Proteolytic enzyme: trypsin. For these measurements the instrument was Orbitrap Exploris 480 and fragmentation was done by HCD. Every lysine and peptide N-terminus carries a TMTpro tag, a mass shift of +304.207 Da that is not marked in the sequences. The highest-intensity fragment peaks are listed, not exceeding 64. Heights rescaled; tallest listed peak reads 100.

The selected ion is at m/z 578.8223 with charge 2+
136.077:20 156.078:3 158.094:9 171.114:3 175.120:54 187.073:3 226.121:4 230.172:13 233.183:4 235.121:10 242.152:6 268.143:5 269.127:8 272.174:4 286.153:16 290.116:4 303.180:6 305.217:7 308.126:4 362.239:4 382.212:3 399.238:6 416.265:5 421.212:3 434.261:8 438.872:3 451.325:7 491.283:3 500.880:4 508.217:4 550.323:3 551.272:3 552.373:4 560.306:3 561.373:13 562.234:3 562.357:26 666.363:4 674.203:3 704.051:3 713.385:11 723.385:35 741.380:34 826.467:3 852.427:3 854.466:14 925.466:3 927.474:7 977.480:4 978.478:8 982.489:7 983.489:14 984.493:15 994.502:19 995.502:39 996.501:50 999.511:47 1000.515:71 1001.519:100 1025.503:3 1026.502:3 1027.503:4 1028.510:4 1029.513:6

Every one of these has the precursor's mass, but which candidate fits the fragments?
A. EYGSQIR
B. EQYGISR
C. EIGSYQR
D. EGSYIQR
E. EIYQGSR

The answer is D. Matched b and y ion counts: 6 for A, 3 for B, 5 for C, 9 for D and 3 for E.

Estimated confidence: 0.99
What each peak is: 175.120: y(1) | 723.385: y(6) | 741.380: b(4) | 136.077: imm(Y) | 286.153: y(2)-17 | 854.466: b(5) | 713.385: a(4) | 158.094: y(1)-17 | 434.261: b(1) | 305.217: whole tag | 303.180: y(2) | 399.238: y(3)-17 | 416.265: y(3) | 308.126: internal GSY | 666.363: y(5) | 290.116: internal GSY-18 | 826.467: a(5) | 421.212: internal GSYI | 550.323: a(3) | 491.283: b(2) | 560.306: b(3)-18